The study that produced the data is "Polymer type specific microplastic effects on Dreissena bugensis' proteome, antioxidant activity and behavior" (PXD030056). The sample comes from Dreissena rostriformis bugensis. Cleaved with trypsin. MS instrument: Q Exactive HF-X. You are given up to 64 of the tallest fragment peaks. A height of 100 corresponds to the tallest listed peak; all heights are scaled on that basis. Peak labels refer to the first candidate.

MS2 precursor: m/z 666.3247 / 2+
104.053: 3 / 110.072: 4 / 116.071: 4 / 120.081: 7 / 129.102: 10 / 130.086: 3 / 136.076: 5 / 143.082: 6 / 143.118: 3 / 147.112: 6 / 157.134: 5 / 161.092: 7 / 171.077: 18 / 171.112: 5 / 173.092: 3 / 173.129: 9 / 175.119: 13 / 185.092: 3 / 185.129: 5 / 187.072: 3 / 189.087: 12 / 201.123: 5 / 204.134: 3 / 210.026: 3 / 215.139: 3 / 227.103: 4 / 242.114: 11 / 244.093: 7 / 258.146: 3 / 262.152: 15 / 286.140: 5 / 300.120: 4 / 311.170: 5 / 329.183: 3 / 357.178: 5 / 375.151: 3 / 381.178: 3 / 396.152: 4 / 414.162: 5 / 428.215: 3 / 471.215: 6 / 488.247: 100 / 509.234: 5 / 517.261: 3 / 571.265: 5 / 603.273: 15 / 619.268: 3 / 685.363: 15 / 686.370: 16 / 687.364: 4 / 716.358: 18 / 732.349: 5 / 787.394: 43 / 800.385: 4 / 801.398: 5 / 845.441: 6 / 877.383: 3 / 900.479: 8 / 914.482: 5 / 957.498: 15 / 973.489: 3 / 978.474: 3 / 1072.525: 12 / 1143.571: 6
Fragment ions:
175.119  y1 +R
262.152  y2 +S
488.247  y4 +PE
603.273  y5 +D
716.358  y6 +I
787.394  y7 +A
900.479  y8 +L
957.498  y9 +G
1072.525  y10 +D
1143.571  y11 +A
189.087  b2 +ST
375.151  b4 +AD
471.215  y4-NH3
171.077  b2-H2O
242.114  b3-H2O
414.162  b5-H2O
161.092  a2
143.118  int(GL-CO)
157.134  int(LA-CO)
171.112  int(GL)
173.092  int(TA)
185.129  int(LA)
187.072  int(AD)
227.103  int(PE)
244.093  int(ADG)
286.140  int(DGL)
357.178  int(ADGL)
Top candidate: STADGLAIDPESR (99%)
Modified residues: none
Molecular formula: C54H90N16O23
Precursor error: -1.2 ppm
Matched intensity: 66%
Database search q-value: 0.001
Residues whose order the peaks leave open: S1-T2, P10-E11